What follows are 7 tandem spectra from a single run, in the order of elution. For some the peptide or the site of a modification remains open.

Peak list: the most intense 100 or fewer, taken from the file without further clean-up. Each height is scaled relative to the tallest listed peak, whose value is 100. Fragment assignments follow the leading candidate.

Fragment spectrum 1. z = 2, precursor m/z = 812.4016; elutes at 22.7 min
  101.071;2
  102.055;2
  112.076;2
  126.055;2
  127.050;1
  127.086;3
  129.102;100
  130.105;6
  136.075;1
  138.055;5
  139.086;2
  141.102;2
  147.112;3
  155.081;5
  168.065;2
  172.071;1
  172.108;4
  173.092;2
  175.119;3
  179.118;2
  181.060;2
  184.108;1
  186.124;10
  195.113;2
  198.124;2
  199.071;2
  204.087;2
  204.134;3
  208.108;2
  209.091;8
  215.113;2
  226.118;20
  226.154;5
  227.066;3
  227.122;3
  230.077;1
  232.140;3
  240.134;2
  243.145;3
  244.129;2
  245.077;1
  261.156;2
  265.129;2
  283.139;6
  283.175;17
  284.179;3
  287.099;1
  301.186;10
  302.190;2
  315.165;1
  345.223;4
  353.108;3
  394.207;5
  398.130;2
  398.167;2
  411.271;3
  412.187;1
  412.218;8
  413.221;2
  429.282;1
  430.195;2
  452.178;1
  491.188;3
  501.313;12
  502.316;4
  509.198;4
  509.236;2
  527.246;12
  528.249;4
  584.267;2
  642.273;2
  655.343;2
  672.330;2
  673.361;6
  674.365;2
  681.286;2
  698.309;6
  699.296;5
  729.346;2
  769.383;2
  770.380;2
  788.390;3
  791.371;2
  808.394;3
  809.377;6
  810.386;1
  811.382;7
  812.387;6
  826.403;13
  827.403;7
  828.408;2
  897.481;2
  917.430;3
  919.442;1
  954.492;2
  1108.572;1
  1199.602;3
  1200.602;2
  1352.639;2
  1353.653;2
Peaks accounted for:
175.119 y1 +R
232.140 y2 +G
155.081 b2 +GP
226.118 b3 +A
283.139 b4 +G
398.167 b5 +D
698.309 b8 +KGD
215.113 y2-NH3
208.108 b3-H2O
265.129 b4-H2O
509.236 b6-NH3
681.286 b8-NH3
127.086 a2
198.124 a3
227.122 b3 13C
Call: GPAGDKGDRGPPGLDGR via the M+2 peak
Match confidence: 65%
Not ruled out: something else 35%
Observed mass: 1622.789 Da (M+2 peak)

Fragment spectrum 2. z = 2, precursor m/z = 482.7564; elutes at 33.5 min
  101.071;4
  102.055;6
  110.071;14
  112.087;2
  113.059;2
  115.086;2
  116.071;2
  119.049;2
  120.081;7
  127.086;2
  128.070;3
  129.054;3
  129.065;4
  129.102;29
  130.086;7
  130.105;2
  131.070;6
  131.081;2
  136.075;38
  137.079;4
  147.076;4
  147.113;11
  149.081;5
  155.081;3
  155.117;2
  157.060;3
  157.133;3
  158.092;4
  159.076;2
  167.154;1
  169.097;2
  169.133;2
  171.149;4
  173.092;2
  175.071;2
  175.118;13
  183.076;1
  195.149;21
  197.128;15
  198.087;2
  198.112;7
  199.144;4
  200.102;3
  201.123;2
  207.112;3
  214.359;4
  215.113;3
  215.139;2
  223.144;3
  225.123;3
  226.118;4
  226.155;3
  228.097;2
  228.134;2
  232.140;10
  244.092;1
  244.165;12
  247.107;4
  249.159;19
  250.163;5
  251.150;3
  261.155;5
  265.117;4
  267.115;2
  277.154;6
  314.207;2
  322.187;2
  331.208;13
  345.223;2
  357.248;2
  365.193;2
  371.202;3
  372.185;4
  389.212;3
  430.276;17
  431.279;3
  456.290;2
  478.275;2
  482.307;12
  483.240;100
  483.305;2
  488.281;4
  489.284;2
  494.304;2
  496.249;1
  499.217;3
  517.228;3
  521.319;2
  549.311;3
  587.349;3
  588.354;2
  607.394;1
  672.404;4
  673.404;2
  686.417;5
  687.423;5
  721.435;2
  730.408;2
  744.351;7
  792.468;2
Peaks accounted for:
175.118 y1 +R
232.140 y2 +G
331.208 y3 +V
430.276 y4 +V
672.404 y5 +K[Glutaryl]
158.092 y1-NH3
215.113 y2-NH3
517.228 b3-H2O
102.055 a1
265.117 a2
112.087 R-NH3 immonium
136.075 Y immonium
137.079 Y immonium 13C
431.279 y4 13C
673.404 y5 13C
Call: EYK[Glutaryl]VVGR
Match confidence: 90%
Calculated monoisotopic mass: 963.5025 Da
Precursor mass error: -4.5 ppm
Taxon: Mus musculus
Observed mass: 963.498 Da

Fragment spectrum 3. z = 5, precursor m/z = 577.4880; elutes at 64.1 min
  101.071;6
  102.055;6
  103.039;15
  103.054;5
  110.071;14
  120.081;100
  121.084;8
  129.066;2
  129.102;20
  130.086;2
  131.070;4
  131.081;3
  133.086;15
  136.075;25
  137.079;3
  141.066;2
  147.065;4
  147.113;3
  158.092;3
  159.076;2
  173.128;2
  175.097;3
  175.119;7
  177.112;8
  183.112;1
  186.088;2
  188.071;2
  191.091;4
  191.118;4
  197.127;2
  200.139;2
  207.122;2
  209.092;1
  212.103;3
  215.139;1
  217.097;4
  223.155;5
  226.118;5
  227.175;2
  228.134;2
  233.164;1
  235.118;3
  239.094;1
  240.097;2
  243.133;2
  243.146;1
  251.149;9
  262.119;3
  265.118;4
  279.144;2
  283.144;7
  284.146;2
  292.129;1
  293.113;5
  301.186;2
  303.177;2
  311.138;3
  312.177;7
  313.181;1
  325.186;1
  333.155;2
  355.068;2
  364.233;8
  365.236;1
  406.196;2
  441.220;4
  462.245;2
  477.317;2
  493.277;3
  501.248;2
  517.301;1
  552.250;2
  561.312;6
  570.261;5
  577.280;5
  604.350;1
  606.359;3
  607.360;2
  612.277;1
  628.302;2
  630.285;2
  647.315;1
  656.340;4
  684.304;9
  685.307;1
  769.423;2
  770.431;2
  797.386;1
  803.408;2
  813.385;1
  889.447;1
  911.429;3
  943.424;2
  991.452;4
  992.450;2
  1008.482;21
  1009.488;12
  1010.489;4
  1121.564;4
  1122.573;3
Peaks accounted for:
175.119 y1 +R
303.177 y2 +Q
292.129 y4(2+) +E[Cation:Na]E
684.304 y5 +T
797.386 y6 +L
911.429 y7 +N
1008.482 y8 +P
1121.564 y9 +L
262.119 b2 +FN
647.315 b5 +KEQ
158.092 y1-NH3
991.452 y8-NH3
501.248 b4-H2O
630.285 b5-NH3
943.424 b8-NH3
186.088 internal NA
200.139 internal NL-CO
212.103 internal PN
215.139 internal LT
227.175 internal IL
228.134 internal NL
243.146 internal NK
293.113 internal YE
101.071 Q immonium
102.055 E immonium
110.071 H immonium
120.081 F immonium
136.075 Y immonium
121.084 F immonium 13C
137.079 Y immonium 13C
685.307 y5 13C
992.450 y8-NH3 13C
1009.488 y8 13C
1010.489 y8 13C2
1122.573 y9 13C
Call: FNKEQQNAFYEILHLPNLTEEQR with a sodium ion in place of a proton (+21.982 Da) (unlocalised)
Match confidence: 40%
Not ruled out: something else 60%
Observed mass: 2882.404 Da

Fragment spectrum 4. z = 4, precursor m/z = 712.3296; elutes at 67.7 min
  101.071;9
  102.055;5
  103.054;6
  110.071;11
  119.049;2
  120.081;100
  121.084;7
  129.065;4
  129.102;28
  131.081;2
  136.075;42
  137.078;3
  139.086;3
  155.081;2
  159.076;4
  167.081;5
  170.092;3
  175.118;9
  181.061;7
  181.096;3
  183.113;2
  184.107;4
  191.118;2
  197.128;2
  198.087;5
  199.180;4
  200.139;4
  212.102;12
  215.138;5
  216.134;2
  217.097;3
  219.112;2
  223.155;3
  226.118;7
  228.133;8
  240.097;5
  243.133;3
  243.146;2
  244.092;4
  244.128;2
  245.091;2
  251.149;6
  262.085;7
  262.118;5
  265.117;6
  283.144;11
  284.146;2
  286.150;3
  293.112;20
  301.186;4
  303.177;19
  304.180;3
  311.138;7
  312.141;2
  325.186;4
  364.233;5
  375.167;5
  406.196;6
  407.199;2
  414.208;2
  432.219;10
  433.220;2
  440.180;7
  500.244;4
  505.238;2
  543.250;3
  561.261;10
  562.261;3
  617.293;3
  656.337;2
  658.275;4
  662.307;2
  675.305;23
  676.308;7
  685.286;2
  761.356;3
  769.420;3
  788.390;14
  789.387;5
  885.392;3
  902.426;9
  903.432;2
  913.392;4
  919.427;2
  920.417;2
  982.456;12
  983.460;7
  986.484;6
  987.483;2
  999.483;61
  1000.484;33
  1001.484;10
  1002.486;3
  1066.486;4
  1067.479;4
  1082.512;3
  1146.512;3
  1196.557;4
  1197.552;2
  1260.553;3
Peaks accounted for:
175.118 y1 +R
303.177 y2 +Q
432.219 y3 +E
561.261 y4 +E
675.305 y5 +N
788.390 y6 +L
902.426 y7 +N
999.483 y8 +P
500.244 y8(2+)
1146.512 y9 +M[Oxidation]
262.118 b2 +FN
505.238 b4 +KD
761.356 b6 +QQ
919.427 b8 +SA
1066.486 b9 +F
286.150 y2-NH3
414.208 y3-H2O
543.250 y4-H2O
658.275 y5-NH3
982.456 y8-NH3
1082.512 y9-CH4SO
1197.552 y10-CH4SO
245.091 b2-NH3
131.081 internal SA-CO
159.076 internal SA
184.107 internal PN-CO
191.118 internal AF-CO
200.139 internal NL-CO
212.102 internal PN
215.138 internal EI-CO
216.134 internal KD-CO
219.112 internal AF
228.133 internal NL
243.133 internal EI
243.146 internal NK
244.092 internal DQ
244.128 internal KD
265.117 internal YE-CO
283.144 internal FY-CO
293.112 internal YE
311.138 internal FY
325.186 internal PNL
406.196 internal YEI
440.180 internal FYE
101.071 Q immonium
102.055 E immonium
120.081 F immonium
136.075 Y immonium
121.084 F immonium 13C
137.078 Y immonium 13C
284.146 internal FY-CO 13C
304.180 y2 13C
312.141 internal FY 13C
407.199 internal YEI 13C
433.220 y3 13C
562.261 y4 13C
676.308 y5 13C
789.387 y6 13C
903.432 y7 13C
983.460 y8-NH3 13C
1000.484 y8 13C
1001.484 y8 13C2
1002.486 y8 13C3
Call: FNKDQQSAFYEILN[Deamidated]M[Oxidation]PNLNEEQR via the M+1 peak
Match confidence: 85%
Not ruled out: something else 15%
Calculated monoisotopic mass: 2844.3025 Da
Taxon: Staphylococcus aureus
Observed mass: 2845.289 Da (M+1 peak)

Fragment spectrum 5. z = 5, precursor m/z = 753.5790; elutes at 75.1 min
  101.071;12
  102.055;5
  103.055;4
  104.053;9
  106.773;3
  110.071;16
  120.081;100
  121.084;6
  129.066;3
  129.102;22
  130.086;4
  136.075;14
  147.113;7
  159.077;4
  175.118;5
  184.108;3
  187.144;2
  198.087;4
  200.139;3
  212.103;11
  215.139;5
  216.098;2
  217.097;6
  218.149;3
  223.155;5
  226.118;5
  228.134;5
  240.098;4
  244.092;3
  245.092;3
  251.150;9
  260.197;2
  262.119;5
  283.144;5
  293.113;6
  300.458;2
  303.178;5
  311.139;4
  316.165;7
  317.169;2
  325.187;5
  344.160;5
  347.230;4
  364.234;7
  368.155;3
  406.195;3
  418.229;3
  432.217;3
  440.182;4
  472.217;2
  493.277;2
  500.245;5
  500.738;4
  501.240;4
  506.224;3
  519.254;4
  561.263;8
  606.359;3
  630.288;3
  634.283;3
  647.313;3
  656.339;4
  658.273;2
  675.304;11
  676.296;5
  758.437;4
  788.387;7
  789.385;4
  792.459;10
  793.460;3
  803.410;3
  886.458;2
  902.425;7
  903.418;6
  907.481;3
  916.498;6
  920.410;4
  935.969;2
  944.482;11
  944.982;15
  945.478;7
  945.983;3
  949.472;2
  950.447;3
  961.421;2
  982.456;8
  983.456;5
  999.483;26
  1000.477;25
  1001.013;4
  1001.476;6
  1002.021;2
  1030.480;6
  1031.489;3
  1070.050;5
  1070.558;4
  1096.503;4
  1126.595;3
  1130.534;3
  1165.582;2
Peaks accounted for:
147.113 y1 +K
260.197 y2 +L
347.230 y3 +S
792.459 y7
907.481 y8 +N[Deamidated]
944.982 y16(2+)
1070.050 y18(2+) +HL
1126.595 y19(2+) +L
886.458 y22(3+) +YEI
262.119 b2 +FN
519.254 b4 +KE
647.313 b5 +Q
129.102 y1-H2O
130.086 y1-NH3
935.969 y16-H2O(2+)
245.092 b2-NH3
630.288 b5-NH3
472.217 b8-NH3(2+)
325.187 internal LPN
364.234 internal ILH
406.195 internal YEI
440.182 internal FYE
493.277 internal EILH
500.245 internal NKEQ
101.071 Q immonium
102.055 E immonium
110.071 H immonium
120.081 F immonium
136.075 Y immonium
121.084 F immonium 13C
793.460 y7 13C
945.478 y16(2+) 13C
945.983 y16(2+) 13C2
1070.558 y18(2+) 13C
Call: FNKEQQNAFYEILHLPNLN[Deamidated]EEQRN[Deamidated]GFIQSLK
Match confidence: 20%
Not ruled out: FNKEQQNAFYEILHLPN[Deamidated]LNEEQRN[Deamidated]GFIQSLK 20%; FNKEQQN[Deamidated]AFYEILHLPNLNEEQRN[Deamidated]GFIQSLK 20%; FNKEQQNAFYEILHLPNLNEEQ[Deamidated]RN[Deamidated]GFIQSLK 10%; something else 30%
The site of the modification is ambiguous.
Observed mass: 3762.859 Da

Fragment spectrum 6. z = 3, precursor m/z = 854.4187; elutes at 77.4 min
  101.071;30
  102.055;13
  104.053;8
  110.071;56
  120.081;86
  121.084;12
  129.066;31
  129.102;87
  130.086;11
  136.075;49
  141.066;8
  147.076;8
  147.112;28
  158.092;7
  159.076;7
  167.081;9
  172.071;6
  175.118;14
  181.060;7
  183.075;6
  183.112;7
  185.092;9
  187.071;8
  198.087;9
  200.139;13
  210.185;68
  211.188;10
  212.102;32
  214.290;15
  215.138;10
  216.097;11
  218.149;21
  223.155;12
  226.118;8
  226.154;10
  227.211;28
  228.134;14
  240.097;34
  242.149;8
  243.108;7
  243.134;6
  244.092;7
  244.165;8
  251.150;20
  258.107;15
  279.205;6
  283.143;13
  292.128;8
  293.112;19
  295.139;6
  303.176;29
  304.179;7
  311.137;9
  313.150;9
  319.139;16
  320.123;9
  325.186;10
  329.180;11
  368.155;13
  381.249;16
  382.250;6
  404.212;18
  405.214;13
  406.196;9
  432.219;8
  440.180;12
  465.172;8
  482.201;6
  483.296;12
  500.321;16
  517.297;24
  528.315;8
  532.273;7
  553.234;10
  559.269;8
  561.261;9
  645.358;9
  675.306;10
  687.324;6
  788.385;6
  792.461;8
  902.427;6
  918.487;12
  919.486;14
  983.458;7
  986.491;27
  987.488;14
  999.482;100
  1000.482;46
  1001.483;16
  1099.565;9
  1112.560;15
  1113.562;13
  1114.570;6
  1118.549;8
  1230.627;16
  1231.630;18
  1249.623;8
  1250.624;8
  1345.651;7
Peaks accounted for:
147.112 y1 +K
986.491 y10
1099.565 y11 +L
215.138 b2 +TI
999.482 b10
129.102 y1-H2O
130.086 y1-NH3
687.324 y7-NH3
101.071 Q immonium
102.055 E immonium
987.488 y10 13C
1000.482 b10 13C
1001.483 b10 13C2
Call: TIATDPASIEGDTTSLPANGTSPQSK via the M+2 peak
Match confidence: 50%
Not ruled out: KDLADTLNPLAENEESQQRSM[Oxidation]R 15%; something else 35%
Different peptides fit this precursor.
Observed mass: 2560.234 Da (M+2 peak)

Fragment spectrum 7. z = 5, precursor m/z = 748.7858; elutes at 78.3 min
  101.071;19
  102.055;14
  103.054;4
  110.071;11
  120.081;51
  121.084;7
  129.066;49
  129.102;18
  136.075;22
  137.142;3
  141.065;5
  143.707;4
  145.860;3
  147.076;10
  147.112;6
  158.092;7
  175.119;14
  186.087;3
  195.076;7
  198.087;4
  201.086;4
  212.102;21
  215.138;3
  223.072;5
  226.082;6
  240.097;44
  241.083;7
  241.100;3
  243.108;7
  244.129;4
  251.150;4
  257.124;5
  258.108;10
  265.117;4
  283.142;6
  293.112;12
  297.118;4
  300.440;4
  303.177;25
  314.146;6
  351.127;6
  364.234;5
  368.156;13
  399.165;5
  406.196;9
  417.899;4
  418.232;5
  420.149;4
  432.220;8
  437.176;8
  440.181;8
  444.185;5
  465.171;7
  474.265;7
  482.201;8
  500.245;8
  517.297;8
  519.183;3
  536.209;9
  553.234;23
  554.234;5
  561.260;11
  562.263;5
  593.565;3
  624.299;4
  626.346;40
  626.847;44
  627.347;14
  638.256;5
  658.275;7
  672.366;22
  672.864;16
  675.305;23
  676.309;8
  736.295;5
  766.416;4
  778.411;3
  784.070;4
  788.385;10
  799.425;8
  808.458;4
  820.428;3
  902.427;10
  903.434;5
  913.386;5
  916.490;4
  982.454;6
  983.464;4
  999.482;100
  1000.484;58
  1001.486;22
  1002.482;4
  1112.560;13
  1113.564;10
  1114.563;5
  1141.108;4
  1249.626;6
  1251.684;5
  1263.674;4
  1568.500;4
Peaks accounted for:
147.112 y1 +K
186.087 b2 +QG
561.260 b5 +FDL
675.305 b6 +N
788.385 b7 +I
999.482 b10 +PGG
129.102 y1-H2O
1251.684 y13-NH3
626.346 y13-NH3(2+)
658.275 b6-NH3
982.454 b10-NH3
101.071 a1
158.092 a2
212.102 internal PGG
258.108 internal DAA
102.055 E immonium
120.081 F immonium
121.084 F immonium 13C
562.263 b5 13C
626.847 y13-NH3(2+) 13C
627.347 y13-NH3(2+) 13C2
676.309 b6 13C
983.464 b10-NH3 13C
1000.484 b10 13C
1001.486 b10 13C2
1002.482 b10 13C3
Call: QGFDLNIPGGEIDTSLKAPDVDVSVAGPDAALKAEVK via the M+3 peak
Match confidence: 40%
Not ruled out: something else 60%
Observed mass: 3738.893 Da (M+3 peak)

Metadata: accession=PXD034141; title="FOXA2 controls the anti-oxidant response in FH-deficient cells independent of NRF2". The biological source of the sample is Mus musculus. Sample details: strain: Fh1fl/fl cell line; material: cells; genotype: wild type (Fh1 floxed); time: 48 hours culture; extract: RIME immunoprecipitation, on-bead tryptic digest. enzyme=trypsin. Instrument used: Q Exactive HF. Fragmentation used: HCD.